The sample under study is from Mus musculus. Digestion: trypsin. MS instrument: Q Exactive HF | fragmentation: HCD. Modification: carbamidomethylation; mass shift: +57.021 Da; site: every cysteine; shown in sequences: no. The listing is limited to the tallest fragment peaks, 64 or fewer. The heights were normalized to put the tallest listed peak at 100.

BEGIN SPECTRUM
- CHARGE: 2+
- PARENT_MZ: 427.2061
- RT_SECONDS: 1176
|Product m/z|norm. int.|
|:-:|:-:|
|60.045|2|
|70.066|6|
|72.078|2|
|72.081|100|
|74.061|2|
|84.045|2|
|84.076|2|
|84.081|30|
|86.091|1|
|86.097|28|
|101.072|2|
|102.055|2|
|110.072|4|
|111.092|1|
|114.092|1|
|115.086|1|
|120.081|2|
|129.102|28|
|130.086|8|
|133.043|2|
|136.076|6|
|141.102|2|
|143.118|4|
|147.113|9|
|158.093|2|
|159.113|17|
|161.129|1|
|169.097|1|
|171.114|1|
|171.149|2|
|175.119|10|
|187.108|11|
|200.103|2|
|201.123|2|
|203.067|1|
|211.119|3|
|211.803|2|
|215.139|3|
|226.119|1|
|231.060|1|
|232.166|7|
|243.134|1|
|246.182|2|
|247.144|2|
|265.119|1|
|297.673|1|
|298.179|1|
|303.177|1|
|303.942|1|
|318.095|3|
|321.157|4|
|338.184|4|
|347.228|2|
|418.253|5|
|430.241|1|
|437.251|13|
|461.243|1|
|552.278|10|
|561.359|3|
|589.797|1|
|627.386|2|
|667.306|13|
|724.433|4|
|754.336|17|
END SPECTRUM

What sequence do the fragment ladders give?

Precursor neutral mass is 852.398 Da (m/z 427.2061, charge state 2+).

Reading from the C-terminal end, the y series starts at water plus a proton (19.018):
y1 175.119: +156.101 = R
y2 338.184: +163.065 = Y
y3 437.251: +99.067 = V
y4 552.278: +115.027 = D
y5 667.306: +115.028 = D
y6 754.336: +87.030 = S
What is left from the last y ion to MH+: 99.07 = V

Match: VSDDVYR, calculated mass 852.398 Da.

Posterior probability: 99%
What each peak is: {"60.045": "immonium S", "72.081": "immonium V", "136.076": "immonium Y", "158.093": "y1-NH3", "159.113": "a2", "169.097": "b2-H2O", "175.119": "y1", "187.108": "b2", "203.067": "int. SD", "231.060": "int. DD", "318.095": "int. SDD", "321.157": "y2-NH3", "338.184": "y2", "437.251": "y3", "552.278": "y4", "667.306": "y5", "754.336": "y6"}